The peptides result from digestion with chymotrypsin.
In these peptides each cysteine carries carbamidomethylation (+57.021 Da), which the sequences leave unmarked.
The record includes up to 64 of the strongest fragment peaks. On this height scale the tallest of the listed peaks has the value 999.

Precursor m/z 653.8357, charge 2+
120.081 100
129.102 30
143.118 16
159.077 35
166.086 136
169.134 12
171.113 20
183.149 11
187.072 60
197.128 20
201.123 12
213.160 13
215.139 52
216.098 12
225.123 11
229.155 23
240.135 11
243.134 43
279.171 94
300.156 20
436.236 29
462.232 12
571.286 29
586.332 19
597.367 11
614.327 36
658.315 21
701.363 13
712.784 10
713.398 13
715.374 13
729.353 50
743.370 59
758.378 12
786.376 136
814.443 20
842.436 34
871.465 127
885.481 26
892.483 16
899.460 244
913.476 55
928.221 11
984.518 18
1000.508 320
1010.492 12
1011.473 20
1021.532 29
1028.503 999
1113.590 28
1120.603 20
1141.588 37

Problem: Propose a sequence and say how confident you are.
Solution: DAVERSAGLEIF 99%

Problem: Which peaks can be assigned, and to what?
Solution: immonium F (120.081), internal AV-CO (143.118), a_2+ (159.077), y_1+ (166.086), internal AV (171.113), b_2+ (187.072), internal LE-CO (215.139), internal SAG (216.098), internal LE-H2O (225.123), internal LE (243.134), y_2+ (279.171), internal AVE (300.156), b_5+ (571.286), b_6+ (658.315), a_7+ (701.363), b_7+ (729.353), a_8+ (758.378), b_8+ (786.376), a_9+ (871.465), y_8+ (892.483), b_9+ (899.460), a_10+ (1000.508), b_10-H2O+ (1010.492), b_10-NH3+ (1011.473), y_9+ (1021.532), b_10+ (1028.503), a_11+ (1113.590), y_10+ (1120.603), b_11+ (1141.588)

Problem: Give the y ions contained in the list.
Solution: y1, y2, y8, y9 and y10.

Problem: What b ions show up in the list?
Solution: b2, b5, b6, b7, b8, b9, b10 and b11.

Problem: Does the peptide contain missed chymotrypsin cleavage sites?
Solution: The sequence shows 1: after L9.